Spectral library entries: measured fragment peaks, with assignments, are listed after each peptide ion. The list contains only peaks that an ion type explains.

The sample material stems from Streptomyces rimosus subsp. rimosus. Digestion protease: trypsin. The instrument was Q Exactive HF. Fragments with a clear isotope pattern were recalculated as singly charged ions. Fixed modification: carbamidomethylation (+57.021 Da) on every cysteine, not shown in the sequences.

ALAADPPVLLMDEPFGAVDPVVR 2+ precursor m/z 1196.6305
(1951.041, 999) = y18
(470.310, 601) = y4
(1056.586, 277) = y10
(1431.696, 248) = y13
(1544.782, 202) = y14
(1657.865, 183) = y15
(1185.629, 159) = y11
(1300.657, 153) = y12
(1853.990, 141) = y17
(407.267, 108) = PPVL internal
(294.183, 106) = PPV internal
(175.120, 83) = y1
(185.129, 82) = b2
(256.165, 78) = b3
(520.354, 76) = PPVLL internal
(848.491, 65) = b9
(735.407, 64) = b8
(258.109, 56) = AAD internal
(585.342, 40) = y5
Estimated confidence: 99%

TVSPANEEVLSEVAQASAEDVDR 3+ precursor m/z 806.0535
(791.354, 999) = y7
(862.391, 789) = y8
(1061.490, 627) = y10
(990.447, 402) = y9
(173.129, 368) = a2
(175.120, 360) = y1
(201.124, 337) = b2
(927.445, 305) = b9
(704.324, 292) = y6
(633.286, 187) = y5
(389.216, 184) = y3
(1109.548, 165) = b11-H2O
(973.429, 153) = y9-NH3
(200.103, 142) = AQ internal
(640.295, 137) = PANEEV internal
(504.243, 133) = y4
(972.446, 130) = y9-H2O
(288.156, 124) = b3
(909.436, 117) = b9-H2O
(1056.499, 112) = y20-NH3^2
(828.371, 106) = b8
(1376.640, 104) = y13
(217.082, 100) = SE internal
Estimated confidence: 99%